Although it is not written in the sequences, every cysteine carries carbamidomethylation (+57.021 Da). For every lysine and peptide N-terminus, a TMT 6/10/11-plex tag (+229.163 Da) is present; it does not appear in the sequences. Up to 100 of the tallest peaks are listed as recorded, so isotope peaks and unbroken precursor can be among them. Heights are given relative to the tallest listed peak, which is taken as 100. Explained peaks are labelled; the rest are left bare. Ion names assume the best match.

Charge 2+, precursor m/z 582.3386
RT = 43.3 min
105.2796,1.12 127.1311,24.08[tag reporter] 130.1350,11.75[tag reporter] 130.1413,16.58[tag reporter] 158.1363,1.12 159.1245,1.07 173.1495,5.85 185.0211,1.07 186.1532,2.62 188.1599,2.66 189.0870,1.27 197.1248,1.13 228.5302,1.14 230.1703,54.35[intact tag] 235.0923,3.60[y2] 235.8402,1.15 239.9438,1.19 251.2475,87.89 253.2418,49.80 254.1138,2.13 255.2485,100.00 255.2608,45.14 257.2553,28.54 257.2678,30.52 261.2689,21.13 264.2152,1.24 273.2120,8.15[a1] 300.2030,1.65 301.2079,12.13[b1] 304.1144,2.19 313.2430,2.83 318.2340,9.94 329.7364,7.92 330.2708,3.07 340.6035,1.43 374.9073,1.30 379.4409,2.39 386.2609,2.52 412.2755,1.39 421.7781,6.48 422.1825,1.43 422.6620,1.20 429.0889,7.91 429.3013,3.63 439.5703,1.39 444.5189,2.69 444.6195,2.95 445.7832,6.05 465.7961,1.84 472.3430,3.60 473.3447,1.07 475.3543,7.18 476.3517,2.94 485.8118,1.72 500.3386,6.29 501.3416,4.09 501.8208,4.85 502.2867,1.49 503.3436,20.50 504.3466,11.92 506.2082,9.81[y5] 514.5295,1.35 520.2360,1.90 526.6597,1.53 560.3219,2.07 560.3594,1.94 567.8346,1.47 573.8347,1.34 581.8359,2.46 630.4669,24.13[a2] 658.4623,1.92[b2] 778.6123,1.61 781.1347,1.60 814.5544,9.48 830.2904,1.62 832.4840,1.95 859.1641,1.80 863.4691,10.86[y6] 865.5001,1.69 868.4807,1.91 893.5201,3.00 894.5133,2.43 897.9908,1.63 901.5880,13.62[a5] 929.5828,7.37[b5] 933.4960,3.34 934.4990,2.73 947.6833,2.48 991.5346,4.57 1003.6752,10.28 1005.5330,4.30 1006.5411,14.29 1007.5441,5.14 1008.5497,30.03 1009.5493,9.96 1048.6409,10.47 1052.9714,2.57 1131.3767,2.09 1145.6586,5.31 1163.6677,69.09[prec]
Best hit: AKEAAES
Match probability: 70%

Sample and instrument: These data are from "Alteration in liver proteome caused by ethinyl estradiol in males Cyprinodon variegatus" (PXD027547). organism=Cyprinodon variegatus. Experimental condition: run type: fraction series; material: liver; sex: male; TMT mix: 5 ethinyl estradiol 100 ng/L pools and 5 solvent control (DMSO) pools; time: 7 days exposure. enzyme=trypsin. The instrument used was LTQ Orbitrap Elite.